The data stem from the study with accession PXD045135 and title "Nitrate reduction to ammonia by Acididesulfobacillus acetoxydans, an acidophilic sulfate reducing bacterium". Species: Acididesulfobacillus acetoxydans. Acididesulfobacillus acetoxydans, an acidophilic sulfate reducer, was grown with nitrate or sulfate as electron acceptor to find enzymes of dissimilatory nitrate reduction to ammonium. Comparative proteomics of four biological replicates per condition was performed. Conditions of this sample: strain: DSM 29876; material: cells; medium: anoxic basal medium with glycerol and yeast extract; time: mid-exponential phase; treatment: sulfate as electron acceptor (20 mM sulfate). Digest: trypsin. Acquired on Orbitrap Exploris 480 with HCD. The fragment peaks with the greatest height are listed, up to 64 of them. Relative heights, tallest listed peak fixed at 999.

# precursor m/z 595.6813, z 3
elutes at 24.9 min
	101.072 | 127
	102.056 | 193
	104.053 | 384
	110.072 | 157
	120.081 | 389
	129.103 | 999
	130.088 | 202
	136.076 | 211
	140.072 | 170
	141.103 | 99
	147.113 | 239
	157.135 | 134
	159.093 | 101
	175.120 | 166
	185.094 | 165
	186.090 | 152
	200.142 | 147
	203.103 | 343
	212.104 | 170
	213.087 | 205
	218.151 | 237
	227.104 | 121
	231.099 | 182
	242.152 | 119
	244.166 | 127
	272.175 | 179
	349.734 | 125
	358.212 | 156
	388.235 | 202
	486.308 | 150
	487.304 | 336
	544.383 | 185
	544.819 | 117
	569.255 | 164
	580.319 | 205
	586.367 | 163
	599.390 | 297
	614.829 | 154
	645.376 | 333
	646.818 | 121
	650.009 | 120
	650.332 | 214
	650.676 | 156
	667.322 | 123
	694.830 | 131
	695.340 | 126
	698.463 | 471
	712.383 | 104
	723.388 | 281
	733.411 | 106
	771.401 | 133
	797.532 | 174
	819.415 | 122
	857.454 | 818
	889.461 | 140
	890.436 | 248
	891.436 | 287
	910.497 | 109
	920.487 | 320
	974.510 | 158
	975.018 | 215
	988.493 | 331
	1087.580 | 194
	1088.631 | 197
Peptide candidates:
1) IREVFPDMVVLKNPK	0.99
PTMs: none; Monoisotopic mass: 1784.0019 Da; Intensity explained: 41%; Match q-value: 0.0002; Protein: TIGR02688 protein (DEACI_0025, A0A8S0X1F5); Protein positions: 6-20; Organism: Acididesulfobacillus acetoxydans; Order taken from the database: I1-F5, P6-D7
Fragment annotation: 102.056: immonium E | 104.053: immonium M | 120.081: immonium F | 129.103: y1-H2O | 130.088: y1-NH3 | 147.113: y1 | 244.166: y2 | 349.734: y6++ | 358.212: y3 | 486.308: y4 | 599.390: y5 | 645.376: b5 | 698.463: y6 | 797.532: y7 | 857.454: b7 | 988.493: b8 | 1087.580: b9